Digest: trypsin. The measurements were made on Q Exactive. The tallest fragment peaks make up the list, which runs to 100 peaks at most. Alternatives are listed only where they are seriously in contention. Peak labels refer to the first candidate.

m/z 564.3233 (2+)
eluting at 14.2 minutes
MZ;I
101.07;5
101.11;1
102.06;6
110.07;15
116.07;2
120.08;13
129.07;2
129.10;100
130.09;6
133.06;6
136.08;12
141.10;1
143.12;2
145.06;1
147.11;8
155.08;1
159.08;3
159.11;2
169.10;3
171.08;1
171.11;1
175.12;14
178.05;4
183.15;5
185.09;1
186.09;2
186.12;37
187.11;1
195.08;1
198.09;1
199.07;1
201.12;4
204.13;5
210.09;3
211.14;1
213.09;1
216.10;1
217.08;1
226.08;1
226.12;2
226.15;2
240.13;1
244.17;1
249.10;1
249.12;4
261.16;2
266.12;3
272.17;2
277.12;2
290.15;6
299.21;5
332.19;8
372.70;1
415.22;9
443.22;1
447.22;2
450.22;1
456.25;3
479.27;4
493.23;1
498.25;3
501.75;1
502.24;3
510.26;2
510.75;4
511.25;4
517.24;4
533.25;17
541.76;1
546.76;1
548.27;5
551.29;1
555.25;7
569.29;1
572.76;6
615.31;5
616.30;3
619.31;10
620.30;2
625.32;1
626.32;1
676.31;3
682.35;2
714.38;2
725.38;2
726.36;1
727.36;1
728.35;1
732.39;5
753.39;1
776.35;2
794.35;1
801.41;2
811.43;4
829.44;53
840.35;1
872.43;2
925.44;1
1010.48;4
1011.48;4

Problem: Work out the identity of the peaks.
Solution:
y1	147.11
y2	204.13
y3	261.16
y4	332.19
y5	447.22
y6	548.27
y7	619.31
y8	732.39
y9	829.44
y9++	415.22
y10++	479.27
b2	171.11
b3	299.21
y1-H2O	129.10
y1-NH3	130.09
y2-H2O	186.12
y2-NH3	187.11
y6-NH3++	266.12
y8-H2O	714.38
y9-H2O	811.43
a2	143.12
internal AGG	186.09
internal PIATD	498.25
imm. K	101.11

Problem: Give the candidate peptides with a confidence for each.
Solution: LGKPIATDAGGK (very strong, 99%)

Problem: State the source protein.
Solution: Dynamin-related protein 5A (LOC104214162, A0A1U7V1G4, Nicotiana sylvestris), residues 319 to 330; it is shared, with other genes numbering 4.